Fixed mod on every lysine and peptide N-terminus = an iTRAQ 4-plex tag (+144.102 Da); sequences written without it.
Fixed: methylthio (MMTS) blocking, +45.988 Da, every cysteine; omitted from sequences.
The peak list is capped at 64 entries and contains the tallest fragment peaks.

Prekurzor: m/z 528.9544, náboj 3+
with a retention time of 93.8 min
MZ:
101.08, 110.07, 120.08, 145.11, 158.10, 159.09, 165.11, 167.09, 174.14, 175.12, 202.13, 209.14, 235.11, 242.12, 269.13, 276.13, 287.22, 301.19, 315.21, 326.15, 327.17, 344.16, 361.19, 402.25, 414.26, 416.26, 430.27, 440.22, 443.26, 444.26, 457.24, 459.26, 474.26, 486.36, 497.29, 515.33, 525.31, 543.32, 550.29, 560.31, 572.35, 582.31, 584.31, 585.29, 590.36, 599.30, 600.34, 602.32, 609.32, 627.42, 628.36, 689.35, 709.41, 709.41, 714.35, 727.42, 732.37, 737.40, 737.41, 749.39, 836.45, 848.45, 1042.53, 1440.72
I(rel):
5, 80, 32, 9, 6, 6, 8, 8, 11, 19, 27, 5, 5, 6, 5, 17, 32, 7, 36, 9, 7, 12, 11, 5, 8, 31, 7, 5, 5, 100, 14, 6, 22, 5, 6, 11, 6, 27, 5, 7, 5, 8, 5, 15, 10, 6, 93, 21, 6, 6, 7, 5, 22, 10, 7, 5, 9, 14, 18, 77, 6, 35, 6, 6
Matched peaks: 175.12 = y1, 361.19 = y3, 474.26 = y4, 602.32 = y5, 749.39 = y6, 848.45 = y7, 1042.53 = y9, 202.13 = b1, 315.21 = b2, 444.26 = b3, 543.32 = b4, 600.34 = b5, 737.41 = b6, 158.10 = y1-NH3, 344.16 = y3-NH3, 457.24 = y4-NH3, 584.31 = y5-H2O, 585.29 = y5-NH3, 732.37 = y6-NH3, 525.31 = b4-H2O, 174.14 = a1, 287.22 = a2, 416.26 = a3, 515.33 = a4, 572.35 = a5, 709.41 = a6, 276.13 = internal-FQ, 110.07 = immonium H, 120.08 = immonium F
Possible sequences:
#1 GIEVGHVFQLGER (confidence 99%)
PTMs: only the fixed ones | Error: -8.1 ppm | Intensity explained: 77% | Backbone bonds with an ion: 11 of 12 | Organism: Acidithiobacillus ferrooxidans | Neutral mass: 1583.841 Da

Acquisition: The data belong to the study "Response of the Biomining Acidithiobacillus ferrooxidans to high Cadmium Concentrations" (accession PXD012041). Sample from Acidithiobacillus ferrooxidans ATCC 53993. Conditions of this sample: strain: ATCC 53993; material: cells; itraq mix: control (114), adapted to 100 mM CdSO4 (115), 60 min shock in 75 mM CdSO4 (116). Proteolytic enzyme: trypsin. Instrument: TripleTOF 5600.